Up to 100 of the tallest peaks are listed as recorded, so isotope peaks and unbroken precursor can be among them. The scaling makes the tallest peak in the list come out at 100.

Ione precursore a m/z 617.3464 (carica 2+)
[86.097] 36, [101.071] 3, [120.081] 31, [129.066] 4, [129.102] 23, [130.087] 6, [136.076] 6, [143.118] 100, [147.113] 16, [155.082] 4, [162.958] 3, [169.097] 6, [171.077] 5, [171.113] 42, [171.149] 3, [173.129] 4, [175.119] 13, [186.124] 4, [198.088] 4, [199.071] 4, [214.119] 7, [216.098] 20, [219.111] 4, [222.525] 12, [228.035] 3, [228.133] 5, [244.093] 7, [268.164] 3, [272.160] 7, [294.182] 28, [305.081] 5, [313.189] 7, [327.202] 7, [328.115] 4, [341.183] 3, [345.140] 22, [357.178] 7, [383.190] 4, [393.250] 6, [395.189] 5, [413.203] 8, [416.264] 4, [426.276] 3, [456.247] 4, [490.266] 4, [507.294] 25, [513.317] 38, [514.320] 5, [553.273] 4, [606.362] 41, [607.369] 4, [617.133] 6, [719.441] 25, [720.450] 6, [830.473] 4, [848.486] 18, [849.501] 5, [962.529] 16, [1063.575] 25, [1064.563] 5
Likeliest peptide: AVTNEIVNVFK, probability 99%
PTMs: none
Theoretical neutral mass: 1232.6765 Da
Precursor error: +1.4 ppm
Explained intensity: 75%
Cleavages seen: 9 of 10
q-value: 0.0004
Protein: Lon protease homolog, mitochondrial (PIM1, A0A8S9A5D7)
Residues: 359-369
Taxon: Sordaria macrospora
Neutral mass: 1232.678 Da
Annotated peaks:
- a2, 143.12
- b2, 171.11
- y5, 606.36
- imm. L/I, 86.10
- imm. F, 120.08
- y2, 294.18
- y4, 507.29
- y9, 1063.58
- y6, 719.44
- y1-H2O, 129.10
- TNE internal, 345.14
- TN internal, 216.10
- y7, 848.49
- y1, 147.11
- y8, 962.53
- NE internal, 244.09
- VN internal, 214.12
- b3, 272.16
- NEI internal, 357.18
- VNV internal, 313.19
- IVN internal, 327.20
- y6 iso1, 720.45
- y1-NH3, 130.09
- y3, 393.25
- TN-H2O internal, 198.09
- NEIV internal, 456.25
- y5 iso1, 607.37
- VN-CO internal, 186.12
- y7-H2O, 830.47
- y4-NH3, 490.27

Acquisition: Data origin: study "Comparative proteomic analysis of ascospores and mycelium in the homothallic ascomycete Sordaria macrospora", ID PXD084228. The sample originates from Sordaria macrospora. Conditions of this sample: genotype: wild type; medium: SWG medium. The peptides result from digestion with trypsin. Recorded with HCD fragmentation (instrument: Q Exactive HF).